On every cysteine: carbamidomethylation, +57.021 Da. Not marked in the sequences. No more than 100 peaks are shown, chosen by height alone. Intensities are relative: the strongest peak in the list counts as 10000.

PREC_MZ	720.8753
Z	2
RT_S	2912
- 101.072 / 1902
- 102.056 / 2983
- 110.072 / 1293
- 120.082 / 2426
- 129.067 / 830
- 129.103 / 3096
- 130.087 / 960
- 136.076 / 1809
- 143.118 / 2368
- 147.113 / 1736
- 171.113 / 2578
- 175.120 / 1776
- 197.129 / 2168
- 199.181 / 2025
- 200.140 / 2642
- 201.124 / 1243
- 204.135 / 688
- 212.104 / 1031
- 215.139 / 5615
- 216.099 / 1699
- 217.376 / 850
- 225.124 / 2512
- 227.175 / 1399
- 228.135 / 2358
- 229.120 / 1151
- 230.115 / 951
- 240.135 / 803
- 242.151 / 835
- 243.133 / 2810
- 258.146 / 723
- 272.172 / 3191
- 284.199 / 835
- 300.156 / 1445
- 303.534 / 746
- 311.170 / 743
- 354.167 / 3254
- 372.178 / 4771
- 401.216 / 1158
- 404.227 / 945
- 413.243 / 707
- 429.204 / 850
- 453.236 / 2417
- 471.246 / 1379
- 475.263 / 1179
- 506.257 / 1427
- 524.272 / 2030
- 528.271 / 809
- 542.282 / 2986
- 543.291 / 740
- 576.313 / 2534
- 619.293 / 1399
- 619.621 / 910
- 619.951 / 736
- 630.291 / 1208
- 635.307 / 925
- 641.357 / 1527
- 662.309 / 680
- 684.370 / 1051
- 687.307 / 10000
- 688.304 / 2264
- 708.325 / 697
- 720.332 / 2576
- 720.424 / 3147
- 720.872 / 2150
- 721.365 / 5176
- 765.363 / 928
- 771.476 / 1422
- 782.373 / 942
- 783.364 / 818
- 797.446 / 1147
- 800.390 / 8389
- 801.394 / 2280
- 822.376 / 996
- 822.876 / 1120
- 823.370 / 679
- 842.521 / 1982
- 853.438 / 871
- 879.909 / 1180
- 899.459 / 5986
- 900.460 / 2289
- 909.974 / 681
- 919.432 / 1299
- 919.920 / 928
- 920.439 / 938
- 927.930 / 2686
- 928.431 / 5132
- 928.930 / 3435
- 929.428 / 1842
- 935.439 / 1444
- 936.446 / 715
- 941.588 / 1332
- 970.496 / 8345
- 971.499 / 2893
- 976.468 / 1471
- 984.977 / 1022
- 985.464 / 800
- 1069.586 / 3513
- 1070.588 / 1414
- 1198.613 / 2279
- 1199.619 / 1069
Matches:
1. EIEVAVLGNDEPR (confidence 99%)
Mods: none | Monoisotopic mass: 1439.7256 Da | Backbone bonds with an ion: 10 of 12 | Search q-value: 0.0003 | Protein match: D-alanine--D-alanine ligase (ddl, A0ABT6TN48) | Location: 239-251 | Precursor neutral mass: 1439.736 Da
Peak identities:
* 102.06 = a1
* 143.12 = internal VA-28
* 171.11 = internal VA
* 175.12 = y1
* 201.12 = internal EV-28
* 215.14 = a2
* 225.12 = b2-18
* 229.12 = internal EV
* 243.13 = b2
* 272.17 = y2
* 284.20 = internal AVL
* 300.16 = internal EVA
* 354.17 = b3-18
* 372.18 = b3
* 401.22 = y3
* 413.24 = internal IEVA
* 453.24 = b4-18
* 471.25 = b4
* 524.27 = b5-18
* 542.28 = b5
* 543.29 = b5+i
* 630.29 = y5
* 641.36 = b6
* 687.31 = y6
* 688.30 = y6+i
* 720.87 = p^2
* 783.36 = y7-17
* 800.39 = y7
* 801.39 = y7+i
* 899.46 = y8
* 900.46 = y8+i
* 970.50 = y9
* 971.50 = y9+i
* 1198.61 = y11
* 1199.62 = y11+i

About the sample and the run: The sample comes from Cohnella sp. Sample details: strain: 56 VKM B-36720; genome: JAZDQE000000000; material: culture supernatant (secretome); extract: in-gel tryptic digest. Digestion was done with trypsin. Fragmentation: HCD; instrument: Q Exactive HF.